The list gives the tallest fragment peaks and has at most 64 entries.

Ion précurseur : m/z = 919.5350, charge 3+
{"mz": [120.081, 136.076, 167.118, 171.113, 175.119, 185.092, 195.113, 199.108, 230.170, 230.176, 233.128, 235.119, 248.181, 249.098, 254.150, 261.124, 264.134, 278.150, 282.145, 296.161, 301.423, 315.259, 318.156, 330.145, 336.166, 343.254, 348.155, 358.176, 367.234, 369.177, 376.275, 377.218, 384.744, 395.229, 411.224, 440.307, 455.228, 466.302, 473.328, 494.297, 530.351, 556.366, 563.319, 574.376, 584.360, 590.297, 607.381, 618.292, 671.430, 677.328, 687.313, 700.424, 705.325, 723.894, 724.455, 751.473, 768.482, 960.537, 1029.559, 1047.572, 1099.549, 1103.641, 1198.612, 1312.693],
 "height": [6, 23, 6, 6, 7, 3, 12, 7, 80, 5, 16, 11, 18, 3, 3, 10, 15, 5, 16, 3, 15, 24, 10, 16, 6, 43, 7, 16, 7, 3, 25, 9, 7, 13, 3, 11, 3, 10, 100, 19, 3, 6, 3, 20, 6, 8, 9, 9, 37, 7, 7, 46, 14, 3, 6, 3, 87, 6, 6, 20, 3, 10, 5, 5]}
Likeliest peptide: [TMT6plex]-LPPYPYSPPSLVIPTHPPTPK[TMT6plex]
How sure: 0.99
Also possible: -
PTMs: a TMT 6/10/11-plex tag on the N-terminus and a TMT 6/10/11-plex tag on K21
Theoretical neutral mass: 2755.5719 Da
Explained intensity: 84%
Bonds covered: 11 of 20
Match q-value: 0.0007
Protein: CREB-regulated transcription coactivator 2 (Crtc2, Q3U182)
Species: Mus musculus
Neutral mass: 2755.583 Da
Annotation:
y1	376.28
y2	473.33
y3	574.38
y4	671.43
y5	768.48
y5^2	384.74
y8	1103.64
b1	343.25
b2	440.31
b4	700.42
b6	960.54
b7	1047.57
y3-H2O	556.37
b7-H2O	1029.56
a1	315.26
PP-CO internal	167.12
PT-CO internal	171.11
SP internal	185.09
PP internal	195.11
PT internal	199.11
PY-CO internal	233.13
HP internal	235.12
PY internal	261.12
SPP-H2O internal	264.13
PPT-H2O internal	278.15
SPP internal	282.15
PPT internal	296.16
PTH-H2O internal	318.16
PYS-H2O internal	330.15
PTH internal	336.17
PYS internal	348.16
PPY internal	358.18
SPPS internal	369.18
PPSL internal	395.23
PPYP internal	455.23
PPSLV internal	494.30
PPSLVI internal	607.38
PPYPY internal	618.29
PPYPYS internal	705.33
imm(Y)	136.08
tag ion	230.17

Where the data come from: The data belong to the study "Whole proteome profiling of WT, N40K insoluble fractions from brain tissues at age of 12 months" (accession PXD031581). Species sampled: Mus musculus. Conditions of this sample: run type: fraction series; material: hippocampus; time: 12 months of age; extract: RIPA-insoluble fraction (8 M urea, 2% SDS); tmt mix: wild type and N40K transgenic; fraction: 34. Peptides were produced with trypsin as the protease. Spectra from Q Exactive HF, fragmentation method HCD.